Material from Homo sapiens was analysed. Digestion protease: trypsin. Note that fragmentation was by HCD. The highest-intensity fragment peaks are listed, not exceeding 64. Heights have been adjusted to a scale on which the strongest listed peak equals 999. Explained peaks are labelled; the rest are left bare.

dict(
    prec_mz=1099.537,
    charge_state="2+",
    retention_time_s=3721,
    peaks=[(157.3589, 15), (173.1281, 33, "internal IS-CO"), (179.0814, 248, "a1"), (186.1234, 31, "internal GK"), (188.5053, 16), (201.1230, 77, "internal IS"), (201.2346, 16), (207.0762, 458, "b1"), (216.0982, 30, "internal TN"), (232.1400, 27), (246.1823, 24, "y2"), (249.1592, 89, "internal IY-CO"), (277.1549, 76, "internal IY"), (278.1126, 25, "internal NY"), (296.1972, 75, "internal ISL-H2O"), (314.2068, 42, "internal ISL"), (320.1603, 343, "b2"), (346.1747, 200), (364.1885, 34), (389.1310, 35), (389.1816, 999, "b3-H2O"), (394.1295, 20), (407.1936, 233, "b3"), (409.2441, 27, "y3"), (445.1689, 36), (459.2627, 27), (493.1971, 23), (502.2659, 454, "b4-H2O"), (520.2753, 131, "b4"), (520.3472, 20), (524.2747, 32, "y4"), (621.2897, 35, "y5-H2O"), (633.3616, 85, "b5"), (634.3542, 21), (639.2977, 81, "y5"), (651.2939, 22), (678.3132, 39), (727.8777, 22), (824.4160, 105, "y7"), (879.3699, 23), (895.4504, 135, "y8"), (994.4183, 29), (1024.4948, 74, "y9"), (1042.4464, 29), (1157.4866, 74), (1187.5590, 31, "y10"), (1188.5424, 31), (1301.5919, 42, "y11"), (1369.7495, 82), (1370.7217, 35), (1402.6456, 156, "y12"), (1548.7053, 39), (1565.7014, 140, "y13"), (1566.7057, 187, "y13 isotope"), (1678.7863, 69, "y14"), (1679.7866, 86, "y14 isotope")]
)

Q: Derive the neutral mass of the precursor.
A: 2197.059 Da; that is (m/z − 1.00728) times 2.

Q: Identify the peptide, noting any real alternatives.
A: (carb)-YISLIYTNYEAGKDDYVK (very strong, 99%)

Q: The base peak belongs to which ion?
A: m/z 389.1816 = b3-H2O; the first 3 residues (YIS), charge 1+ after loss of water.

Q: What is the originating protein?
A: Glutathione S-transferase P (GSTP1, P09211), residues 104 to 121.

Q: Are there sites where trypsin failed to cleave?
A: The enzyme failed to cut after K13, giving a count of 1.